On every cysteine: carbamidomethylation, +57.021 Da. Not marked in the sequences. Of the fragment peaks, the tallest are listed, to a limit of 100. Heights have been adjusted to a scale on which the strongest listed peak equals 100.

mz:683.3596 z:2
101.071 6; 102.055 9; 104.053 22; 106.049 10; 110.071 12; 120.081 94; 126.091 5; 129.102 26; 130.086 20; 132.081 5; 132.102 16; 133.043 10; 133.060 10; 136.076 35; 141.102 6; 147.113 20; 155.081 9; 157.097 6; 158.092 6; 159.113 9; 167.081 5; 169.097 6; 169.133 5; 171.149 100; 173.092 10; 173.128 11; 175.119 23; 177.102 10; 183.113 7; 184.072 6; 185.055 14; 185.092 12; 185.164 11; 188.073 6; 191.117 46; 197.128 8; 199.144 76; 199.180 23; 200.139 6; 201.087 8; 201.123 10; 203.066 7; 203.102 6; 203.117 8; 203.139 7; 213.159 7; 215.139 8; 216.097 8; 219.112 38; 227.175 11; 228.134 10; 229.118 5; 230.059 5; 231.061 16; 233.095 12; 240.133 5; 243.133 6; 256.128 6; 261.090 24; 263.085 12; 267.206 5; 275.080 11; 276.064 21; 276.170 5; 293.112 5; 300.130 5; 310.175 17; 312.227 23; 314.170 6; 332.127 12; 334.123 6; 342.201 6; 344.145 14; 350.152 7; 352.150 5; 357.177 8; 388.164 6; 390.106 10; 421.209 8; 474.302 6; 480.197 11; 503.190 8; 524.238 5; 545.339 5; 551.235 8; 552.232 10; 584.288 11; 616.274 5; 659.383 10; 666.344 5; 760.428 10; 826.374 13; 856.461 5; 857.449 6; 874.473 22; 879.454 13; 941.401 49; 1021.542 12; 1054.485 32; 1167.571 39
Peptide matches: {"VVLLDCNLEYK": "99%"}
PTMs: only the fixed ones | Elemental formula: C61H100N14O19S | Theoretical neutral mass: 1364.7010 Da | Mass error: +2.7 ppm | Bonds covered: 7 of 10 | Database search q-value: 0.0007 | From protein: T-complex protein 1 subunit gamma (bma-cct-3, A0A0K0IYP4) | Position in protein: 242-252 | Taxon: Brugia malayi | Order taken from the database: N7-E9
Fragment ions: 102.06 (imm E), 129.10 (y1-H2O), 130.09 (y1-NH3), 133.04 (imm C(cam)), 136.08 (imm Y), 147.11 (y1), 171.15 (a2), 199.14 (b2), 310.18 (y2), 312.23 (b3), 342.20 (internal LLD), 357.18 (internal NLE), 388.16 (internal CNL), 390.11 (internal DCN), 421.21 (y3-H2O), 503.19 (internal LDCN), 584.29 (y9++), 666.34 (y5), 826.37 (y6), 941.40 (y7), 1054.49 (y8), 1167.57 (y9)
Likely interfering peptide: DDLFNTNASIVR, charge 2, m/z 682.84; its peaks: 175.12 (y1), 231.06 (b2), 344.15 (b3), 474.30 (y4), 545.34 (y5), 659.38 (y6), 760.43 (y7), 874.47 (y8), 1021.54 (y9)

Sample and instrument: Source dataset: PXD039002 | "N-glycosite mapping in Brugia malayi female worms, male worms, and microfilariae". Organism of origin: Brugia malayi. Worm lysis in SDS/DTT, FASP trypsin digestion, optional Fbs1-GYR N-glycopeptide enrichment, PNGase F deglycosylation in 18O water; nanoLC C18 (Aurora 25 cm) 180 min gradient, Q Exactive, top-10 stepped-energy HCD, technical triplicates. Conditions of this sample: material: microfilariae; time: microfilariae; treatment: PNGase F deglycosylation in 18O water; extract: total tryptic peptides (no enrichment). Digestion enzyme: trypsin. The fragmentation method was HCD, and the measurements were made on Q Exactive.